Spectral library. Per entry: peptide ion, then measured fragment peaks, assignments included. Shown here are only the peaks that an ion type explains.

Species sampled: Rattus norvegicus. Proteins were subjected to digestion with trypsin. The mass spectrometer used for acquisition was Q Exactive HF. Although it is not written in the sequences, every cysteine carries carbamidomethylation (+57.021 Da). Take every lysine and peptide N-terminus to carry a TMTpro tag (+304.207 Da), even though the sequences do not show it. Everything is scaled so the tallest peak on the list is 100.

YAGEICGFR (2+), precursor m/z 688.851
[
1376.695 = 100 [precursor];
175.119 = 35 [y(1)];
305.215 = 30 [tag ion];
120.081 = 23 [imm. F];
725.380 = 21 [b(4)];
652.325 = 14 [y(5)];
909.424 = 13 [y(8)];
440.283 = 10 [a(1)];
136.076 = 9 [imm. Y];
468.278 = 9 [b(1)];
838.462 = 9 [b(5)];
158.092 = 8 [y(1)-NH3];
838.385 = 7 [y(7)]
]
Reliability: 0.99